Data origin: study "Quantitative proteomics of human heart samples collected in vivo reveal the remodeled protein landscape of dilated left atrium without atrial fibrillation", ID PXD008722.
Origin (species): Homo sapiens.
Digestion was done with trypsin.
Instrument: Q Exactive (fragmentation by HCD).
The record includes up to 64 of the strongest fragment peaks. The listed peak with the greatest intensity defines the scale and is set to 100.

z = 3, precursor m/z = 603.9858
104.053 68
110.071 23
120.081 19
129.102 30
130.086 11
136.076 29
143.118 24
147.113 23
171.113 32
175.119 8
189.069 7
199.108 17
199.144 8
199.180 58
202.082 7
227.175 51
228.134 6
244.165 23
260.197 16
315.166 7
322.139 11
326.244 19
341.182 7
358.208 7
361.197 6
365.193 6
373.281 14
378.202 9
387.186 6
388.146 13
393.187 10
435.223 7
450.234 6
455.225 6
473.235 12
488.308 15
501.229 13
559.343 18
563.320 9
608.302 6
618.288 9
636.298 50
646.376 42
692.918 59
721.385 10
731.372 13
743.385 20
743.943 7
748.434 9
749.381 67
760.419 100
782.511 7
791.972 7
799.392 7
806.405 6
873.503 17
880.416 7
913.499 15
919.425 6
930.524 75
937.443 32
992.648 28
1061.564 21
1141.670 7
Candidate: ADKSAYLMGLNSADLLK
Confidence in the match: very strong, 99%
Lower-ranked matches: none
Mods: none
Formula: C79H132N20O26S
Calculated monoisotopic mass: 1808.9342 Da
Error: +0.7 ppm
Share of listed intensity explained: 75%
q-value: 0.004
Measured neutral mass: 1808.936 Da
Specificity: one end was not made by the enzyme
Order not shown by the fragments: A1-K3, S4-A5
Fragment matches: 104.05 [imm M], 129.10 [y1-H2O], 130.09 [y1-NH3], 136.08 [imm Y], 143.12 [int. GL-CO], 147.11 [y1], 171.11 [int. GL], 189.07 [int. MG], 199.18 [int. LL-CO], 202.08 [int. NS], 227.18 [int. LL], 228.13 [int. LN], 260.20 [y2], 315.17 [b3], 322.14 [int. SAY], 373.28 [y3], 387.19 [int. SADL], 388.15 [int. NSAD], 435.22 [int. SAYL], 450.23 [int. KSAY], 455.23 [b5-H2O], 473.24 [b5], 488.31 [y4], 559.34 [y5], 608.30 [a6], 618.29 [b6-H2O], 636.30 [b6], 646.38 [y6], 721.39 [a7], 731.37 [b7-H2O], 743.39 [y7-NH3], 749.38 [b7], 760.42 [y7], 873.50 [y8], 880.42 [b8], 913.50 [y9-NH3], 919.43 [b9-H2O], 930.52 [y9], 937.44 [b9], 1061.56 [y10]